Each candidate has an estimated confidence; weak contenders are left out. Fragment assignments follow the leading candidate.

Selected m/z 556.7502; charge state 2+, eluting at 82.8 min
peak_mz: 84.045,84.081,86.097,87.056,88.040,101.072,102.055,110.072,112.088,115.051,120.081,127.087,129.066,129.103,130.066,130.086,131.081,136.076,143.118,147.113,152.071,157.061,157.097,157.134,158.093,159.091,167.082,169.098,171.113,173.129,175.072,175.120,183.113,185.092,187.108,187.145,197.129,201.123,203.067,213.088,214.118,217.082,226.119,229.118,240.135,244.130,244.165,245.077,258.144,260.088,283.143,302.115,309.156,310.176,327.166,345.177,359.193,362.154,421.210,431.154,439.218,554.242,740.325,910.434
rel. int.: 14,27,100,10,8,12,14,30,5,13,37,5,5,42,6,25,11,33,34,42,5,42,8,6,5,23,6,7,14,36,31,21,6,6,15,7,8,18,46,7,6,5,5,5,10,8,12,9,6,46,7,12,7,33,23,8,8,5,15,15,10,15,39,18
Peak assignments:
147.113	y1 +K
310.176	y2 +Y
439.218	y3 +E
554.242	y4 +D
740.325	y5 +W
910.434	y7 +GL
203.067	b2 +SN(deam)
260.088	b3 +G
129.103	y1-H2O
130.086	y1-NH3
421.210	y3-H2O
362.154	y5-NH3(2+)
175.072	a2
143.118	internal GL-CO
171.113	internal GL
217.082	internal DE-CO
245.077	internal DE
302.115	internal WD
431.154	internal WDE
84.045	immonium E-H2O
84.081	immonium K-NH3
86.097	immonium L/I
88.040	immonium D
102.055	immonium E
136.076	immonium Y
159.091	immonium W
Call: SN(deam)GLWDEYK
Match probability: 98%
Modified residues: deamidation on N2
Chemical formula: C50H69N11O18
Theoretical neutral mass: 1111.4822 Da
Precursor mass error: +3.3 ppm
Matched intensity: 60%
Backbone bonds with an ion: 7 of 8
Residues whose order the peaks leave open: S1-N2

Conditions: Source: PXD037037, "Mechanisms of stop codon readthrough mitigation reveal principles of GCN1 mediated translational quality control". Organisms in this study: Caenorhabditis elegans and Homo sapiens. Protein digestion was performed with trypsin. The mass spectrometer used was Q Exactive HF, with HCD as the fragmentation method.